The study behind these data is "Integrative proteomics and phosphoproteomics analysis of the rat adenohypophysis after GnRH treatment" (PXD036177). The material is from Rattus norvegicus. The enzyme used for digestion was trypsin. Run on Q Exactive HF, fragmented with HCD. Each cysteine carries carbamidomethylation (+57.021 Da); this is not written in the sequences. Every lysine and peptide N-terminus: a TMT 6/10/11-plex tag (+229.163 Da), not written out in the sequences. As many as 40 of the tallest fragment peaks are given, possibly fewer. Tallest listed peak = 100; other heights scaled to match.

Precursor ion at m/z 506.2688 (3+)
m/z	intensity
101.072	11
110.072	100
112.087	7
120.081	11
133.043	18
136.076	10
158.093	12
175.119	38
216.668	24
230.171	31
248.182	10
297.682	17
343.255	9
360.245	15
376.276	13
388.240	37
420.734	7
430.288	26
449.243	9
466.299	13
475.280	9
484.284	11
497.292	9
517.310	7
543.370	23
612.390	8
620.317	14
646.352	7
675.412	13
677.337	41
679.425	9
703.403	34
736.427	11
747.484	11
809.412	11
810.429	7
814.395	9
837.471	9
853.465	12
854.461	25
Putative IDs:
- ISLCHGNPSFR [secure, 99%]
PTMs: only the fixed ones
Molecular formula: C63[13C]4H106N19[15N]O18S
Share of listed intensity explained: 58%
Cleavages seen: 7 of 10
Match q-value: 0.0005
Taxon: Rattus norvegicus
Order not shown by the fragments: N7-F10
Peak assignments: 110.072 [immonium H], 677.337 [y6], 175.119 [y1], 703.403 [b4], 230.171 [whole tag], 430.288 [b2], 543.370 [b3], 133.043 [immonium C(cam)], 620.317 [y5], 675.412 [a4], 158.093 [y1-NH3], 120.081 [immonium F], 449.243 [b6(2+)], 343.255 [b1], 814.395 [y7], 112.087 [immonium R-NH3], 420.734 [b5(2+)]